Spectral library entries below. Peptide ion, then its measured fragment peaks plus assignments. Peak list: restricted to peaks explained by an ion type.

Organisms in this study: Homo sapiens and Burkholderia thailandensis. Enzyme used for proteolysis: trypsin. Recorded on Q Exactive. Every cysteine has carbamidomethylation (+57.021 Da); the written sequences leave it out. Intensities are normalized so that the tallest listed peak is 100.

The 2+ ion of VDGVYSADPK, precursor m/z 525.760
129.102 (27) (y1-H2O)
130.087 (3) (y1-NH3)
136.076 (14) (immonium Y)
141.066 (2) (int(SA-H2O))
147.113 (9) (y1)
159.076 (3) (int(SA))
187.072 (2) (int(AD))
187.108 (20) (a2)
215.103 (26) (b2)
226.155 (9) (y2-H2O)
244.128 (4) (a3)
244.166 (100) (y2)
251.102 (9) (int(YS))
272.124 (41) (b3)
274.104 (2) (int(SAD))
343.197 (14) (a4)
359.191 (5) (y3)
371.193 (3) (b4)
430.230 (4) (y4)
435.188 (4) (int(DGVY))
437.169 (11) (int(YSAD))
517.261 (12) (y5)
662.320 (2) (y6-H2O)
680.325 (49) (y6)
836.415 (26) (y8)
951.444 (17) (y9)
Probability correct: 99%

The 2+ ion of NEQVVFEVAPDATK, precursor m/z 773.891
101.071 (35) (immonium Q)
102.056 (4) (immonium E)
120.081 (12) (immonium F)
129.102 (9) (y1-H2O)
147.113 (7) (y1)
200.139 (9) (int(QV-CO))
213.087 (6) (int(PD))
216.098 (17) (a2)
226.083 (11) (b2-H2O)
228.134 (14) (int(QV))
240.097 (5) (int(EQ-H2O))
244.093 (33) (b2)
248.161 (7) (y2)
258.110 (6) (int(EQ))
277.119 (7) (int(FE))
284.124 (9) (int(APD))
319.197 (12) (y3)
327.201 (6) (int(QVV))
339.166 (8) (int(EQV-H2O))
354.141 (8) (b3-H2O)
355.126 (15) (b3-NH3)
357.175 (4) (int(EQV))
372.151 (100) (b3)
376.187 (10) (int(VFE))
385.171 (12) (int(PDAT))
434.226 (4) (y4)
443.227 (8) (a4)
447.225 (4) (int(FEVA))
453.211 (4) (b4-H2O)
454.192 (8) (b4-NH3)
471.220 (54) (b4)
475.256 (4) (int(VVFE))
513.269 (7) (y5-H2O)
531.278 (87) (y5)
553.261 (7) (b5-NH3)
570.289 (11) (b5)
584.310 (5) (y6-H2O)
602.315 (48) (y6)
643.343 (9) (y12-H2O^2)
701.384 (28) (y7)
717.356 (4) (b6)
812.420 (4) (y8-H2O)
830.426 (31) (y8)
977.495 (79) (y9)
1076.563 (73) (y10)
1175.634 (25) (y11)
1303.691 (8) (y12)
Probability correct: 99%

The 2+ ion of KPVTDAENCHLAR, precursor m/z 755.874
169.134 (17) (int(PV-CO))
175.119 (17) (y1)
197.130 (11) (int(PV))
226.156 (14) (b2)
244.093 (12) (int(EN))
246.156 (13) (y2)
298.175 (8) (int(PVT))
307.213 (39) (b3-H2O)
325.223 (26) (b3)
496.298 (12) (y4)
541.299 (17) (b5)
593.769 (13) (y10^2)
656.329 (7) (y5)
682.824 (15) (y12-H2O^2)
691.826 (83) (y12^2)
746.867 (67) (p-H2O^2)
747.366 (100) (p-NH3^2)
770.377 (17) (y6)
899.414 (16) (y7)
970.457 (35) (y8)
1085.481 (29) (y9)
1186.535 (60) (y10)
1285.600 (33) (y11)
1382.651 (33) (y12)
Probability correct: 99%